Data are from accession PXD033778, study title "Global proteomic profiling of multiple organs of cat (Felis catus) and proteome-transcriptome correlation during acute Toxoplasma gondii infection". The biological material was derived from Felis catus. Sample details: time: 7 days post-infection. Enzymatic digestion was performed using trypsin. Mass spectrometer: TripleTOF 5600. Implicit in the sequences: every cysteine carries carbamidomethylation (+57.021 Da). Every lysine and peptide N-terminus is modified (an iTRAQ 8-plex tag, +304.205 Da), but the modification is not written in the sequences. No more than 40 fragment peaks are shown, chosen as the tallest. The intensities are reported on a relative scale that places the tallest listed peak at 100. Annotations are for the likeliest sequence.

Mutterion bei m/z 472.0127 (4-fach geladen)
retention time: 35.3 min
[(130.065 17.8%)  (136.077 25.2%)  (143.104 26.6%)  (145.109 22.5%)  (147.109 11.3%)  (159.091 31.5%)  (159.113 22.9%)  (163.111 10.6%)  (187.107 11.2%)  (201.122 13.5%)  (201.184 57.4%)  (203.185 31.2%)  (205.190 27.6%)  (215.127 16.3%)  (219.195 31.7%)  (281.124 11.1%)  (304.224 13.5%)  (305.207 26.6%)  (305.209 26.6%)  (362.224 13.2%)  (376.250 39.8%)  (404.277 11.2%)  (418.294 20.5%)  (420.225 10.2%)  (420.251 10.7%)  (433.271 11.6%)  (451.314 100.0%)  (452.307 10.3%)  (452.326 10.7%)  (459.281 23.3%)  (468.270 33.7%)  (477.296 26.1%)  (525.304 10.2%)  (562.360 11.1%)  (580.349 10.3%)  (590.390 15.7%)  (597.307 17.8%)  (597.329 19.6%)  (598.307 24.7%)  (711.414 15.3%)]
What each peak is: 451.314 = y1, 580.349 = y2, 376.250 = b1, 477.296 = b2, 590.390 = b3, 562.360 = y2-18, 459.281 = b2-18, 159.091 = immonium W
Interpretation: ATIVSVEDWEK
Estimated confidence: very strong, 99%
Modifications: only the fixed ones | Chemical formula: C71[13C]14H137N19[15N]2O26 | Monoisotopic mass: 1884.0454 Da | Precursor error: -12.6 ppm | Matched intensity: 29% | Bonds covered: 5 of 10 | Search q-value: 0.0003 | Protein: RING-type E3 ubiquitin transferase (RNF123, A0ABI7ZP71) | Organism: Felis catus | Observed mass: 1884.022 Da | Stretches of unproven order: V4-W9